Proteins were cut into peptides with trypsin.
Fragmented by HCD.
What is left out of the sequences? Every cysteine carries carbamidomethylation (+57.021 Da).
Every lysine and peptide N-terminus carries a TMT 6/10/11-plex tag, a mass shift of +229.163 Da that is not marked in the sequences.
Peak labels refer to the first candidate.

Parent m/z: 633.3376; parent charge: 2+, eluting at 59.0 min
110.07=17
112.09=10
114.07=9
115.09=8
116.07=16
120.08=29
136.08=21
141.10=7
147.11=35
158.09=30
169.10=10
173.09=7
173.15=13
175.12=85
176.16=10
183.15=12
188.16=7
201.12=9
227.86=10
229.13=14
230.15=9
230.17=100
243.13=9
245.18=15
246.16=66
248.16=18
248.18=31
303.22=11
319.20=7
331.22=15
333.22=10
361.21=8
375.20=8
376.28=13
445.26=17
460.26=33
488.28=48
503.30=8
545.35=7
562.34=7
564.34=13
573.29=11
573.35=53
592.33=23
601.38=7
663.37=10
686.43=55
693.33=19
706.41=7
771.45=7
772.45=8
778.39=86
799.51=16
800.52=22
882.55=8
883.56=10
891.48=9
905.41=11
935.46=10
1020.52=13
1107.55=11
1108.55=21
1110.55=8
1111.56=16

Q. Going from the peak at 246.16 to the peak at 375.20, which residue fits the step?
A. Difference 129.04, in line with glutamate (E) (residue mass 129.04).

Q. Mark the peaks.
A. 175.12 = y1+ +R, 246.16 = y2+ +A, 375.20 = y3+ +E, 488.28 = y4+ +I, 935.46 = y8+, 331.22 = b1+ +T, 445.26 = b2+ +N, 592.33 = b3+ +F, 663.37 = b4+ +A, 778.39 = b5+ +D, 891.48 = b6+ +I, 1020.52 = b7+ +E, 158.09 = y1-NH3+, 229.13 = y2-NH3+, 303.22 = a1+, 564.34 = a3+, 112.09 = imm R-NH3, 120.08 = imm F, 230.17 = whole tag

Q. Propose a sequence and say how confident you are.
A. TNFADIEAR
Estimated confidence: very high, 99%
Next best: n/a